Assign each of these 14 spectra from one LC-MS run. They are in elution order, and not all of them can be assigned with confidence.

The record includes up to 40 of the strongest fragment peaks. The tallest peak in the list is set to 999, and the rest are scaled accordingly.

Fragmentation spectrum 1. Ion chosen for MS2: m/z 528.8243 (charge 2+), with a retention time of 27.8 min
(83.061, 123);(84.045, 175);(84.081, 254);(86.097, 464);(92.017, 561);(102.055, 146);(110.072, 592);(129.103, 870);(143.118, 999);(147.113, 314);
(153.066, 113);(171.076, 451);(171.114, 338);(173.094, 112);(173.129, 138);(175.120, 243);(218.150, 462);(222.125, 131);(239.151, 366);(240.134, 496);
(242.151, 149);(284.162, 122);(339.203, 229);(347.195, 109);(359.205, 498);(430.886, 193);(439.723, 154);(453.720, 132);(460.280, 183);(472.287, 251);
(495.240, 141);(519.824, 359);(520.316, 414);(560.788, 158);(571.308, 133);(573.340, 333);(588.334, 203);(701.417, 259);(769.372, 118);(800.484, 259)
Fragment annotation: 84.045 = Imm-E-H2O, 84.081 = Imm-K-NH3, 86.097 = Imm-L/I, 102.055 = Imm-E, 129.103 = y1-H2O, 147.113 = y1, 218.150 = y2, 222.125 = y4-NH3²⁺, 239.151 = b2-H2O, 240.134 = b2-NH3, 339.203 = b3-NH3, 347.195 = y3, 460.280 = y4, 519.824 = parent-H2O²⁺, 520.316 = parent-NH3²⁺, 571.308 = y5-NH3, 588.334 = y5, 701.417 = y6, 800.484 = y7
Putative peptide: QKVIQLEAK
Estimated confidence: near certain

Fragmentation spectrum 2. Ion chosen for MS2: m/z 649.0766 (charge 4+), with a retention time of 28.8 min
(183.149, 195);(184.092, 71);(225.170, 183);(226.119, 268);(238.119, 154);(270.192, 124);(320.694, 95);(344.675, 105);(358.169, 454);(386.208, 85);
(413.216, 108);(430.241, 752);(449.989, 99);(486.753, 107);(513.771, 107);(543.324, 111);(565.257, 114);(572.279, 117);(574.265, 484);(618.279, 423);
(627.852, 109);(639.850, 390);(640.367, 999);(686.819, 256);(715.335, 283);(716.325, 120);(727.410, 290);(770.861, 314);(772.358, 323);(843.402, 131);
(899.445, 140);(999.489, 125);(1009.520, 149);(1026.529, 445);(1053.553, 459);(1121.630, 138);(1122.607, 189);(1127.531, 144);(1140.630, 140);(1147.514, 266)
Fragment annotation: 226.119 = int QP, 320.694 = y6²⁺, 413.216 = y4-NH3, 430.241 = y4, 543.324 = y5, 565.257 = b10-H2O²⁺, 574.265 = b10²⁺, 686.819 = b12²⁺, 727.410 = y7, 770.861 = b14²⁺, 1147.514 = b10
Putative peptide: KREATEC[Carbamidomethyl]SGQPQPAPASASPLPTGR
Estimated confidence: very likely

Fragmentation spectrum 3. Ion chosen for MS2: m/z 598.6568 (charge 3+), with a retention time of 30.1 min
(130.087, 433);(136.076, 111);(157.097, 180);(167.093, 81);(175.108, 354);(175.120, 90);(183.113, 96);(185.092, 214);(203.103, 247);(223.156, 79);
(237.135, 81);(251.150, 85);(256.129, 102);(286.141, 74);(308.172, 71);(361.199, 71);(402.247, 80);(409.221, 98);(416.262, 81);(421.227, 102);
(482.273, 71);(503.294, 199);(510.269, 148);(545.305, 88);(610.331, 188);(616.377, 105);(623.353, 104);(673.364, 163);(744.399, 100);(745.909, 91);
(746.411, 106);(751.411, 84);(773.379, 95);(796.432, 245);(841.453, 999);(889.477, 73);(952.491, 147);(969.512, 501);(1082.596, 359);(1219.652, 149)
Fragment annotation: 175.108 = a2, 175.120 = y1, 185.092 = b2-H2O, 203.103 = b2, 223.156 = int HI-CO, 237.135 = int VH, 251.150 = int HI, 286.141 = b3-H2O, 308.172 = int AVH, 409.221 = int TAVH, 416.262 = y3, 421.227 = y7²⁺, 545.305 = y4, 610.331 = y10²⁺, 673.364 = y5, 744.399 = y6, 745.909 = y13²⁺, 746.411 = y13²⁺ isotope, 796.432 = y14²⁺, 841.453 = y7, 952.491 = y8-NH3, 969.512 = y8, 1082.596 = y9, 1219.652 = y10
Putative peptide: TTTTAVHIQPAQEQIR
Estimated confidence: near certain

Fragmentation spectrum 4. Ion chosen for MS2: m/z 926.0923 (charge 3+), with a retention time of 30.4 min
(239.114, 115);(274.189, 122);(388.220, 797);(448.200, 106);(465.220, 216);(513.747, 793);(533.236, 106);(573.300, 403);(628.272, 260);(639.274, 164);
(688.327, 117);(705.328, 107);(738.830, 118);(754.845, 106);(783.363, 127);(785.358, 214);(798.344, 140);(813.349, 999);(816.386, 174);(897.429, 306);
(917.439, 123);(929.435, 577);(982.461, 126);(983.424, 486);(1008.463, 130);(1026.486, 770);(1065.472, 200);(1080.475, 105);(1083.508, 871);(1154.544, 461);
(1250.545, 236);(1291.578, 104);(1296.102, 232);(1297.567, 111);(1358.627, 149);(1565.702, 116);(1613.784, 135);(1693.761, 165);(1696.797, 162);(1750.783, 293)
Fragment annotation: 465.220 = b9²⁺, 513.747 = b10²⁺, 688.327 = y12-H2O²⁺, 754.845 = y13²⁺, 783.363 = y14²⁺, 785.358 = b16²⁺, 929.435 = b9, 1026.486 = b10, 1083.508 = b11, 1565.702 = y14, 1693.761 = y15, 1750.783 = y16
Putative peptide: VAGC[Carbamidomethyl]GRQEAPGQGDGEQAFQEDREGK
Estimated confidence: toss-up

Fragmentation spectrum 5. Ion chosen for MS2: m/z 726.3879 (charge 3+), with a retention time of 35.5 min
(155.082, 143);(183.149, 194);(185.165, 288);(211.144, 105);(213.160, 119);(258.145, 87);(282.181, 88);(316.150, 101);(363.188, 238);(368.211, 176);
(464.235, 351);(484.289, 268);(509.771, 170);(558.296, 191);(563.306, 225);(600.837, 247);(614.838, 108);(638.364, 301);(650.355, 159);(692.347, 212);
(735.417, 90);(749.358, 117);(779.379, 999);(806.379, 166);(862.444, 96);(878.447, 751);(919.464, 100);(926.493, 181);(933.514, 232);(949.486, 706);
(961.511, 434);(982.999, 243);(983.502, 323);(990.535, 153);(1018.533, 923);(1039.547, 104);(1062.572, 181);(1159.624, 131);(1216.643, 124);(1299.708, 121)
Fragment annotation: 155.082 = int PG, 183.149 = int PL-CO, 185.165 = a2, 211.144 = int PL, 213.160 = b2, 258.145 = y2-H2O, 282.181 = int PLA, 316.150 = int VSE, 363.188 = y3, 368.211 = b7²⁺, 464.235 = y4, 484.289 = b4, 509.771 = b10²⁺, 558.296 = b11²⁺, 563.306 = y5, 614.838 = b12²⁺, 638.364 = b6, 650.355 = b13²⁺, 692.347 = y6, 735.417 = b7, 779.379 = y7, 878.447 = y8, 933.514 = a9, 949.486 = y9, 961.511 = b9, 982.999 = y19²⁺, 983.502 = y19²⁺ isotope, 990.535 = a10, 1018.533 = b10, 1039.547 = y20²⁺, 1062.572 = y10, 1159.624 = y11, 1216.643 = y12, 1299.708 = b13
Putative peptide: VLDRPGPPEGPLAVSEVTSEK
Estimated confidence: near certain

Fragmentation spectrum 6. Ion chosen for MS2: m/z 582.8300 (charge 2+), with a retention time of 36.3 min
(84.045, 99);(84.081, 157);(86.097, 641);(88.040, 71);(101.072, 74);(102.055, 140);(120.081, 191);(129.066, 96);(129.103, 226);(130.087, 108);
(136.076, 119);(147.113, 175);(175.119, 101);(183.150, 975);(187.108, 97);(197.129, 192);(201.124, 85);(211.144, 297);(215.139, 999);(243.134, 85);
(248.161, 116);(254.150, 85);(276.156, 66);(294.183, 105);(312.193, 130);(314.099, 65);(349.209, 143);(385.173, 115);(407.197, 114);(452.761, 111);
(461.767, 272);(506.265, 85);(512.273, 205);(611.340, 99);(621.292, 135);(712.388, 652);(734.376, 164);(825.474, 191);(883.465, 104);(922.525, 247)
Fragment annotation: 84.045 = Imm-E-H2O, 84.081 = Imm-K-NH3, 86.097 = Imm-L/I, 102.055 = a1, 129.103 = y1-H2O, 130.087 = y1-NH3, 136.076 = Imm-Y, 147.113 = y1, 183.150 = int IP-CO, 201.124 = int TV, 211.144 = int IP, 215.139 = a2, 243.134 = b2, 248.161 = y2, 312.193 = a3, 349.209 = y3, 452.761 = y8-H2O²⁺, 461.767 = y8²⁺, 512.273 = y4, 611.340 = y5, 712.388 = y6, 825.474 = y7, 922.525 = y8
Putative peptide: EIPITVYTTK
Estimated confidence: near certain

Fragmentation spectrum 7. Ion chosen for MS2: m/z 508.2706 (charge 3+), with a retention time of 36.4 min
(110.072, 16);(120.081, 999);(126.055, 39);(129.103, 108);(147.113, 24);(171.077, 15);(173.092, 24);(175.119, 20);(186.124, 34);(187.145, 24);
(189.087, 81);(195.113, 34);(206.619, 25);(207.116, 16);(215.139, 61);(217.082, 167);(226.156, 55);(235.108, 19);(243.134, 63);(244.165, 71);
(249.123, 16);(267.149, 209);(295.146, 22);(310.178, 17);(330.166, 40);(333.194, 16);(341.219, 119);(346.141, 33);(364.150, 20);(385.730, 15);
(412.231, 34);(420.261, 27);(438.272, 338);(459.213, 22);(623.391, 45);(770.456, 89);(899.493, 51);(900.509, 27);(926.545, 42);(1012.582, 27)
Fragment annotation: 120.081 = Imm-F, 129.103 = y1-H2O, 147.113 = y1, 186.124 = int GK, 189.087 = int SE-CO, 195.113 = int PP, 215.139 = int EL-CO, 217.082 = int SE, 226.156 = y2-H2O, 235.108 = int FS, 243.134 = int EL, 244.165 = y2, 267.149 = a2, 295.146 = b2, 330.166 = int SEL, 333.194 = int FGK, 341.219 = y3, 346.141 = int FSE-H2O, 364.150 = int FSE, 385.730 = y7²⁺, 420.261 = y4-H2O, 438.272 = y4, 623.391 = y6, 770.456 = y7, 899.493 = y8, 1012.582 = y9
Putative peptide: FFSELEFGKPPPK
Estimated confidence: near certain

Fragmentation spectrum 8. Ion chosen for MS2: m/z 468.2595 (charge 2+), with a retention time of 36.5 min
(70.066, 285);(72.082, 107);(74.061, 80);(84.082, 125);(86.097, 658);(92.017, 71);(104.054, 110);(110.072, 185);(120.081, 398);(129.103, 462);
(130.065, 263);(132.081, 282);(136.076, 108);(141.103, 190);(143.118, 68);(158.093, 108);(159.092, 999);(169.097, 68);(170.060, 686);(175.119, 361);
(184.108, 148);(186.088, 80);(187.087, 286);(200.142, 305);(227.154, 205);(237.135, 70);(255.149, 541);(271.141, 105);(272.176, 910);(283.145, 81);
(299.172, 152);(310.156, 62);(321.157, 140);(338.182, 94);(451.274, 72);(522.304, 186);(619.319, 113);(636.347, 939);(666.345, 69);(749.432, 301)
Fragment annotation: 86.097 = Imm-L/I, 136.076 = Imm-Y, 158.093 = y1-NH3, 159.092 = Imm-W, 175.119 = y1, 186.088 = int NA, 272.176 = a2, 299.172 = int INA, 321.157 = y2-NH3, 338.182 = y2, 522.304 = y4, 619.319 = y5-NH3, 636.347 = y5, 749.432 = y6
Putative peptide: WINALYR
Estimated confidence: near certain

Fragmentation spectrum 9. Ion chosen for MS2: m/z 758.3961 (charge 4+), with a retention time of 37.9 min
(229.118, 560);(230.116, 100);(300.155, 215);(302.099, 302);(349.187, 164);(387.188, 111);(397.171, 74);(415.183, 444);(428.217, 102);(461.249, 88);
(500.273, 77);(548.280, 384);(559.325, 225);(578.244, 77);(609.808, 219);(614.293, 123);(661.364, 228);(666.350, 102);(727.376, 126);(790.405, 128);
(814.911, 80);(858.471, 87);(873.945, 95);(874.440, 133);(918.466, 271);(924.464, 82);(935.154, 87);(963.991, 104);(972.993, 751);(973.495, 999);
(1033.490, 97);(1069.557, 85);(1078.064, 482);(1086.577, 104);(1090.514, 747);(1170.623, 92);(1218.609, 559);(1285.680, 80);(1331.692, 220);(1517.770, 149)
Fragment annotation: 229.118 = b2, 230.116 = int TQ, 300.155 = b3, 302.099 = int DAD, 349.187 = int YGK, 387.188 = a4, 397.171 = b4-H2O, 415.183 = b4, 428.217 = int PTTQ, 461.249 = y4, 548.280 = y5, 609.808 = y11²⁺, 614.293 = int PTTQW, 661.364 = y6, 666.350 = y12²⁺, 727.376 = int PTTQWI, 790.405 = y7, 814.911 = y14-NH3²⁺, 873.945 = y15²⁺, 874.440 = y15²⁺ isotope, 918.466 = y8, 924.464 = y16²⁺, 963.991 = y17-H2O²⁺, 972.993 = y17²⁺, 973.495 = b9, 1033.490 = y9, 1069.557 = b10-NH3, 1078.064 = y19²⁺, 1086.577 = b10, 1090.514 = y10, 1170.623 = y21²⁺, 1218.609 = y11, 1331.692 = y12, 1517.770 = y13
Putative peptide: IDADIYGKPIPTTQWIKGDQELSNTAR
Estimated confidence: near certain

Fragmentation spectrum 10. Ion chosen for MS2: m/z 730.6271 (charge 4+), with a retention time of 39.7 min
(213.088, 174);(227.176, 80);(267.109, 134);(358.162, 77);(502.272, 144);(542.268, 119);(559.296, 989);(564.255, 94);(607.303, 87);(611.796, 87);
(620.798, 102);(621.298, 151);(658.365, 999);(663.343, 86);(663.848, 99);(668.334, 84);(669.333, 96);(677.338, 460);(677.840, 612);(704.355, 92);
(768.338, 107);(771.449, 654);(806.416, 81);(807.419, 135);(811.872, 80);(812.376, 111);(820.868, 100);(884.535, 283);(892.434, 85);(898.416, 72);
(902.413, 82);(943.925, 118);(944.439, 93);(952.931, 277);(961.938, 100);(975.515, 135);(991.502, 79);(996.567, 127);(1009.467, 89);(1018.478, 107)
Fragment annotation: 227.176 = int LL, 267.109 = b2, 502.272 = y4, 542.268 = y5-NH3, 559.296 = y5, 658.365 = y6, 771.449 = y7, 820.868 = b16-H2O²⁺, 884.535 = y8, 902.413 = b17-H2O²⁺, 952.931 = b18-H2O²⁺, 961.938 = b18²⁺, 1009.467 = b19-H2O²⁺, 1018.478 = b19²⁺
Putative peptide: EHGESLDKASIESTSSYTLLIVGNVNR
Estimated confidence: very likely

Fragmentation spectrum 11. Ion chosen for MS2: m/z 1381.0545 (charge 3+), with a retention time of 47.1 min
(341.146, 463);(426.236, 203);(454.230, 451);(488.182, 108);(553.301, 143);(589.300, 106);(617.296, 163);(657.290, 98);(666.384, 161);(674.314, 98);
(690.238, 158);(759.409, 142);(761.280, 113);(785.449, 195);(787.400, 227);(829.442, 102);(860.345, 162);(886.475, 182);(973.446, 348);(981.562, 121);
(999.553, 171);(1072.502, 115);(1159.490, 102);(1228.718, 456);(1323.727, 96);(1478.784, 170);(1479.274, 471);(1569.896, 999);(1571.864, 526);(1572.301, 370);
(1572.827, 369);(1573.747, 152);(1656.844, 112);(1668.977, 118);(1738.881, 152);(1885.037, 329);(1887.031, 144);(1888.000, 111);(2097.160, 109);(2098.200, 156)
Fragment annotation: 341.146 = int PEN, 454.230 = int LPEN, 488.182 = int PC[Carbamidomethyl]ET, 553.301 = b5, 617.296 = int PENIY, 666.384 = b6, 674.314 = int PENIYG, 690.238 = int PC[Carbamidomethyl]ETSD, 785.449 = y14²⁺, 829.442 = b7, 886.475 = b8, 999.553 = b9, 1228.718 = y11, 1478.784 = y27²⁺, 1479.274 = y27²⁺ isotope, 1569.896 = y14, 1656.844 = y31²⁺, 1668.977 = y15, 1885.037 = y17, 2097.160 = y19
Putative peptide: VLPENIYGIGEPC[Carbamidomethyl]ETSDAVLVSEVPLMPTKLEVVDVTK
Estimated confidence: very likely

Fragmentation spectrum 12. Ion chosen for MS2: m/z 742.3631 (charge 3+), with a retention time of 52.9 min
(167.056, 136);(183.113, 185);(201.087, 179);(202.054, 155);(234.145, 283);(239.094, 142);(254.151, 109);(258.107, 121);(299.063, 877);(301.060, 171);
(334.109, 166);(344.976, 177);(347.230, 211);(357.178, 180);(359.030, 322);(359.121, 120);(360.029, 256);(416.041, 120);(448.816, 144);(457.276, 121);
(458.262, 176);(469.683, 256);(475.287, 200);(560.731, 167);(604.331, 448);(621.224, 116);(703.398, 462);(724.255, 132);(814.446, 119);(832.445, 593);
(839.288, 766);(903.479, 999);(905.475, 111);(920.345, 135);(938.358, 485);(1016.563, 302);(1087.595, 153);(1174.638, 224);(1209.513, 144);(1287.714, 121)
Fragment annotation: 201.087 = int AE, 234.145 = y2, 258.107 = int EQ, 334.109 = b3, 347.230 = y3, 357.178 = int VEQ, 359.121 = int DQD, 457.276 = y4-H2O, 458.262 = y4-NH3, 475.287 = y4, 604.331 = y5, 703.398 = y6, 724.255 = b6, 832.445 = y7, 839.288 = b7, 903.479 = y8, 920.345 = b8-H2O, 938.358 = b8, 1016.563 = y9, 1087.595 = y10, 1174.638 = y11, 1209.513 = b11, 1287.714 = y12
Putative peptide: AM[Oxidation]DFDQDVLSALAEVEQLSK
Estimated confidence: near certain

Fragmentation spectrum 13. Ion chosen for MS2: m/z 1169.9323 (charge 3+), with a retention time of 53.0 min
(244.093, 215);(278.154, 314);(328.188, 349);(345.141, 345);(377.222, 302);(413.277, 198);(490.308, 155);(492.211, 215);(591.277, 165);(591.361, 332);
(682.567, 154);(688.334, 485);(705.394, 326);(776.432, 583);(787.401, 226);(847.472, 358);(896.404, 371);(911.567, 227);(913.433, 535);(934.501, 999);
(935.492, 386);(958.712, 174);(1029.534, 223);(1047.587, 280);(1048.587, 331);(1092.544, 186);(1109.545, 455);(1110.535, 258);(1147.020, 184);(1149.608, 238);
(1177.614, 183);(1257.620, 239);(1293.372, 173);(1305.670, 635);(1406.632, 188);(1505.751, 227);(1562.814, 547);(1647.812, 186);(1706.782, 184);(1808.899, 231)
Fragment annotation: 244.093 = int NE, 278.154 = y2, 328.188 = b3, 345.141 = int TQD, 377.222 = y3, 490.308 = y4, 492.211 = int FTQD, 591.361 = y5, 688.334 = int PVFTQD, 705.394 = y6, 776.432 = y7, 847.472 = y8, 896.404 = b8-NH3, 913.433 = b8, 934.501 = y9, 1047.587 = y10, 1048.587 = y10 isotope, 1109.545 = b10, 1305.670 = y12, 1562.814 = y15
Putative peptide: VLDINDNEPVFTQDVFVGSIEELSAANTLVMK
Estimated confidence: very likely

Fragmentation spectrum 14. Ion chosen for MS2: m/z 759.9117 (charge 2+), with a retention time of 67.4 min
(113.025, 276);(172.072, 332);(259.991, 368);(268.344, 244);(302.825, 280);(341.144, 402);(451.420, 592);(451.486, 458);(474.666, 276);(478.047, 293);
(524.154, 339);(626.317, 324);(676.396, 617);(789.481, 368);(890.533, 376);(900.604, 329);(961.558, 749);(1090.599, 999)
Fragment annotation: 172.072 = int NG, 676.396 = y6, 789.481 = y7, 890.533 = y8, 961.558 = y9, 1090.599 = y10
Putative peptide: ASNGVEATITVTVTR
Estimated confidence: very likely

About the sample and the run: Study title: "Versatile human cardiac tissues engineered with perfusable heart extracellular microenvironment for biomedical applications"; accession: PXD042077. Sample organism: Sus scrofa domesticus. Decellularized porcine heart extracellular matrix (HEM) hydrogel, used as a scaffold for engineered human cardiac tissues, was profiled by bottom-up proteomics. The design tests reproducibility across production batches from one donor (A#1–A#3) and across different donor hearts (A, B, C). The protein sample was treated with trypsin for digestion. Instrument: Q Exactive HF; fragmentation: HCD.